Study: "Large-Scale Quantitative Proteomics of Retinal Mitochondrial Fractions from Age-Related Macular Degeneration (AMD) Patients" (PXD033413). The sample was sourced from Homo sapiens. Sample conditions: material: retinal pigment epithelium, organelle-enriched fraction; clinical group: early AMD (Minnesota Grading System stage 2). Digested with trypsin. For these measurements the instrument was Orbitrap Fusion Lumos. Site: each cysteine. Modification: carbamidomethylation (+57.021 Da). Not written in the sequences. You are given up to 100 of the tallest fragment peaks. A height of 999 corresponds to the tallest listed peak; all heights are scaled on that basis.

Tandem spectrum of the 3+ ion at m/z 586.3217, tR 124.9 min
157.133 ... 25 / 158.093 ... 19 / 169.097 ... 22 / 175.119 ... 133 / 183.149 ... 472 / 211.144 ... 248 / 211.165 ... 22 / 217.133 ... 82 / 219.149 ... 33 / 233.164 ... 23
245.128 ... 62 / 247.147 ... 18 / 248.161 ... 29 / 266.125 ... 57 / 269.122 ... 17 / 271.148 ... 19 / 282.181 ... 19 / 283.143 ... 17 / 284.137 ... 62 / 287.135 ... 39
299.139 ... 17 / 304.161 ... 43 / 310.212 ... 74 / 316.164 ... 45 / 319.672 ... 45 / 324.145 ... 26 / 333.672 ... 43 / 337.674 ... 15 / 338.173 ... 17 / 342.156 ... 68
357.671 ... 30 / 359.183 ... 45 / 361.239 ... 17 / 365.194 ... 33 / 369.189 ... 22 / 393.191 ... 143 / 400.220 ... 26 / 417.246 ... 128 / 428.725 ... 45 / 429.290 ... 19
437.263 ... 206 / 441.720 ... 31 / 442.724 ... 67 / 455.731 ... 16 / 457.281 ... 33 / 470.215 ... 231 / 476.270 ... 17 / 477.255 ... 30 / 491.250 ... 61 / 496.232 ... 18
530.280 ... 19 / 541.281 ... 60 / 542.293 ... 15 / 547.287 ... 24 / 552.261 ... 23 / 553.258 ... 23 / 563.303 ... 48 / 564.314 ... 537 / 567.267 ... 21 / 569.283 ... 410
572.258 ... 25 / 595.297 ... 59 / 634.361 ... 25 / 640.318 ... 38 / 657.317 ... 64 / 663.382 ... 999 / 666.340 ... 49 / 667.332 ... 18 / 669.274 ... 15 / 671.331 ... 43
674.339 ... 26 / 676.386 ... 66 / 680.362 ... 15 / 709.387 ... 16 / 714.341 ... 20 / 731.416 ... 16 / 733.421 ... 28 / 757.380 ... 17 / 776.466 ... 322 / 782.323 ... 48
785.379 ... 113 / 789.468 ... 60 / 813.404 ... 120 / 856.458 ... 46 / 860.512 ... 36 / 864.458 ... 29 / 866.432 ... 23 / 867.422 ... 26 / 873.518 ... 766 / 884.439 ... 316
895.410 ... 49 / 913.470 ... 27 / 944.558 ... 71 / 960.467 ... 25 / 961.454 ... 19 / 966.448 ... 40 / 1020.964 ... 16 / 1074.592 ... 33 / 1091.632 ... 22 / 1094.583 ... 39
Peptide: GFHQVPFAPIVFIER
Match confidence: 99%
Modified residues: none
Mass error: -1.6 ppm
Source protein: Glutamine--tRNA ligase (QARS1, P47897)
Organism: Homo sapiens
Fragment annotation:
175.119,y1
304.161,y2
417.246,y3
564.314,y4
663.382,y5
776.466,y6
873.518,y7
437.263,y7++
944.558,y8
1091.632,y9
342.156,b3
470.215,b4
569.283,b5
666.340,b6
333.672,b6++
813.404,b7
884.439,b8
442.724,b8++
491.250,b9++
1094.583,b10
158.093,y1-NH3
287.135,y2-NH3
400.220,y3-NH3
547.287,y4-NH3
1074.592,y9-NH3
324.145,b3-H2O
552.261,b5-NH3
866.432,b8-H2O
867.422,b8-NH3
169.097,AP internal
183.149,PI-CO internal
211.144,PI internal
217.133,PF-CO internal
219.149,VF-CO internal
245.128,PF internal
247.147,VF internal
266.125,HQ internal
282.181,API internal
310.212,PIV internal
316.164,PFA internal
365.194,HQV internal
457.281,PIVF internal